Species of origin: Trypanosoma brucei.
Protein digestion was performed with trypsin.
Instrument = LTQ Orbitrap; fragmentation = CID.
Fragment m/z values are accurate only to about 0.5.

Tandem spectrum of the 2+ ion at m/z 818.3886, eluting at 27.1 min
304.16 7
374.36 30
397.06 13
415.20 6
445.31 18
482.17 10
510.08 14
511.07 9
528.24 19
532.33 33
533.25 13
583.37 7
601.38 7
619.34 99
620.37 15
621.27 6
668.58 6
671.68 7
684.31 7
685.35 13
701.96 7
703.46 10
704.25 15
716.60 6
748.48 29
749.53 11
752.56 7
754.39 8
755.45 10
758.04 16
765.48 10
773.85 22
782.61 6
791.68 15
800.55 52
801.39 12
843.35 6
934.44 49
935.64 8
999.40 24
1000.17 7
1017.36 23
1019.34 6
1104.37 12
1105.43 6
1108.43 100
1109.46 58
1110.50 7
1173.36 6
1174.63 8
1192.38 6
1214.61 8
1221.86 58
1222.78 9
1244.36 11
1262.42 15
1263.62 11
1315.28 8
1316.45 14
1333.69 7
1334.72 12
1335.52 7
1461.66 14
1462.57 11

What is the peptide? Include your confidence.
ETALLC[Propionamide]DAESSAAQR, probability 0.90

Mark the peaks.
y3+ = 374.36 | b4-H2O+ = 397.06 | b4+ = 415.20 | y4+ = 445.31 | b5+ = 528.24 | y5+ = 532.33 | y5+ M+1 = 533.25 | y6-H2O+ = 601.38 | y6+ = 619.34 | y6+ M+1 = 620.37 | b6-H2O+ = 684.31 | y13++ = 703.46 | y7+ = 748.48 | y7+ M+1 = 749.53 | y9+ = 934.44 | b9-H2O+ = 999.40 | b9+ = 1017.36 | b10+ = 1104.37 | b10+ M+1 = 1105.43 | y10+ = 1108.43 | y10+ M+1 = 1109.46 | b11-H2O+ = 1173.36 | y11+ = 1221.86 | y11+ M+1 = 1222.78 | b12+ = 1262.42 | b13+ = 1333.69 | y12+ = 1334.72 | b14+ = 1461.66 | b14+ M+1 = 1462.57